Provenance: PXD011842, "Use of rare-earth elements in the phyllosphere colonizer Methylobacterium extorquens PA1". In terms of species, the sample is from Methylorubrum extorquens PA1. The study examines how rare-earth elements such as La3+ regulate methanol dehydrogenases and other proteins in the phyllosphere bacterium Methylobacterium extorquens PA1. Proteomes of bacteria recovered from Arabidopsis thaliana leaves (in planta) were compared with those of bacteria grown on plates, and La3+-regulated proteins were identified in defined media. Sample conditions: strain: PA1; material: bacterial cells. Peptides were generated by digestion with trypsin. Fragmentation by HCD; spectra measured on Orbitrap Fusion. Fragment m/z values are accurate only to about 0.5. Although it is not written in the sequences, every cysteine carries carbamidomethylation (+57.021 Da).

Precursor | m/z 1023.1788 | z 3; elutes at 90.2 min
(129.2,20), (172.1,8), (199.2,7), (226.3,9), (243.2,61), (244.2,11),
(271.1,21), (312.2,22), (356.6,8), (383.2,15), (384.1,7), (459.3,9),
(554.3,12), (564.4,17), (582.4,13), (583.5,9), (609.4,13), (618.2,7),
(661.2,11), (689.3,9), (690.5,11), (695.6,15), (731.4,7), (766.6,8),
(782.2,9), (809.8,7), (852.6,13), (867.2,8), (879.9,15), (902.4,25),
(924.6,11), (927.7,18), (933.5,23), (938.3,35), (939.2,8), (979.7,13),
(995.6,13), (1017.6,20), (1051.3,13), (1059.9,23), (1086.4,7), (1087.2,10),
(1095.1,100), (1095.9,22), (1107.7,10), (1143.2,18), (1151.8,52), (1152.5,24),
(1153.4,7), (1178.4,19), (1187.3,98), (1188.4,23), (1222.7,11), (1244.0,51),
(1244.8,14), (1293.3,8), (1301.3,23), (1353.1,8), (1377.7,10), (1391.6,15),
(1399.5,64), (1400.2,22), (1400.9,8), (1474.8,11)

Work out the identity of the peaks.
m/z 618.2: y7
m/z 689.3: y8
m/z 852.6: y9
m/z 1222.7: y13
m/z 1474.8: y15
m/z 902.4: y19^2+
m/z 938.3: y20^2+
m/z 995.6: y21^2+
m/z 1059.9: y22^2+
m/z 1095.1: y23^2+
m/z 1151.8: y24^2+
m/z 1187.3: y25^2+
m/z 1244.0: y26^2+
m/z 867.2: y27^3+
m/z 1399.5: y29^2+
m/z 172.1: b3
m/z 271.1: b4
m/z 582.4: b7
m/z 695.6: b8
m/z 766.6: b9
m/z 564.4: b7-18
m/z 243.2: a4
m/z 554.3: a7 or y17^3+
m/z 1017.6: precursor-18^3+

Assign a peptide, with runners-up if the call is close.
GGGVPTLIAIAQDASGNAHDLGLSYASANGGGR 99%